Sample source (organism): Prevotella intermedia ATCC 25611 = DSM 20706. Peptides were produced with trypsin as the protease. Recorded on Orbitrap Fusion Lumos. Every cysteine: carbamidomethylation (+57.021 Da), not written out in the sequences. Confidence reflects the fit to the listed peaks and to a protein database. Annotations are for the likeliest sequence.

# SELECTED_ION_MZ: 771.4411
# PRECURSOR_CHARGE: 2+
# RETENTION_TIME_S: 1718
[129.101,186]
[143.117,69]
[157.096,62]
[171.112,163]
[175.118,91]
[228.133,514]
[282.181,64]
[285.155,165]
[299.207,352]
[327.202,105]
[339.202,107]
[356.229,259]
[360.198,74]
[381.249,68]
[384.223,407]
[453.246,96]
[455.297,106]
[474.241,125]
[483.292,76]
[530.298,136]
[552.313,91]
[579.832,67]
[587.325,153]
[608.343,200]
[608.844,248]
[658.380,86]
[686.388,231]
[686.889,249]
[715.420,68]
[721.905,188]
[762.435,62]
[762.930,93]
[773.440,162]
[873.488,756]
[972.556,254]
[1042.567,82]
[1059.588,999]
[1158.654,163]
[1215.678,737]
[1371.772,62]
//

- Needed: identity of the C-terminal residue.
  The residue is arginine (R).

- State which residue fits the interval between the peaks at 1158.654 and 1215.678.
  The gap comes to 57.024. The residue that fits is glycine (G), residue mass 57.021.

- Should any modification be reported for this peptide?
  Modifications to report: none.

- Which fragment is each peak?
  129.10 -> int(GV-CO), 143.12 -> a2, 157.10 -> int(GV), 171.11 -> b2, 175.12 -> y1, 228.13 -> b3, 285.16 -> int(AGVG), 299.21 -> a4, 327.20 -> b4, 356.23 -> a5, 360.20 -> y3, 384.22 -> b5, 455.30 -> a6, 474.24 -> y4, 483.29 -> b6, 530.30 -> y10(2+), 552.31 -> b7-H2O, 579.83 -> y11(2+), 587.33 -> y5, 608.34 -> y12(2+), 608.84 -> y12(2+) 13C, 686.39 -> y14(2+), 686.89 -> y14(2+) 13C, 715.42 -> y6, 721.91 -> y15(2+), 762.44 -> parent-H2O(2+), 762.93 -> parent-NH3(2+), 873.49 -> y8, 972.56 -> y9, 1042.57 -> y10-NH3, 1059.59 -> y10, 1158.65 -> y11, 1215.68 -> y12, 1371.77 -> y14

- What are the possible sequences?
  VAGVGVSVTGKLNANR (very high)

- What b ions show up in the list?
  b2, b3, b4, b5 and b6.